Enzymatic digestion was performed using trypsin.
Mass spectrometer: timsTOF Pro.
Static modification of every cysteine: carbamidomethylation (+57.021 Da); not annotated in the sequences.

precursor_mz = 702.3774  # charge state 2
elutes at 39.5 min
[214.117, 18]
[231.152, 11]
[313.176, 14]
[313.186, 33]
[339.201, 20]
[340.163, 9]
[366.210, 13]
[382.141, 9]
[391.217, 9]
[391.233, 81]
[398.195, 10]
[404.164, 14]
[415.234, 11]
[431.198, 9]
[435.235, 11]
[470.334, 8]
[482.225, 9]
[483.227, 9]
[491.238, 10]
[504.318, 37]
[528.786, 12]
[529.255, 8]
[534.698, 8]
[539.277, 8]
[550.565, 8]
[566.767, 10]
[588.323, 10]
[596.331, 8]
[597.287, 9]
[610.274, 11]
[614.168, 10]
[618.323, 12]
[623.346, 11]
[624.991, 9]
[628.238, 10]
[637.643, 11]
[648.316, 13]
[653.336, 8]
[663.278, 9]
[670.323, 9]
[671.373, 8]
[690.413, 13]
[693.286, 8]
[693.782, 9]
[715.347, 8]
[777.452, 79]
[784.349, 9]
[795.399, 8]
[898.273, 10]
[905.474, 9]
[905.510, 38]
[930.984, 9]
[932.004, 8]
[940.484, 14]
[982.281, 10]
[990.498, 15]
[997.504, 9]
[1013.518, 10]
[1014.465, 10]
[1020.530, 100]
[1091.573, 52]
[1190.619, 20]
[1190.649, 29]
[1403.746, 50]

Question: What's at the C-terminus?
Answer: K = lysine.

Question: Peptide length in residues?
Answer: Its length is 14 residues.

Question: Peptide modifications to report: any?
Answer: No modification to report.

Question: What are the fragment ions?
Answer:
391.233 y3 +PFK
504.318 y4 +I
690.413 y6 +SV
777.452 y7 +S
905.510 y9 +GA
1020.530 y10 +D
1091.573 y11 +A
1190.649 y12 +V
214.117 b2 +VN
313.186 b3 +V
1013.518 b11
366.210 b4-18
482.225 b5-17
610.274 b7-17
784.349 b9-17
1403.746 precursor

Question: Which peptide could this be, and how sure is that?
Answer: VNVADGASSVIPFK
Match probability: 99%

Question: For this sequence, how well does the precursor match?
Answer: The expected m/z is 702.3801, making the error -3.8 ppm.

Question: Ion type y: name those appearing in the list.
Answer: y3, y4, y6, y7, y9, y10, y11 and y12.

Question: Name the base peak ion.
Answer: Ion: y10. m/z: 1020.530. Corresponds to the last 10 residues (DGASSVIPFK), charge 1+.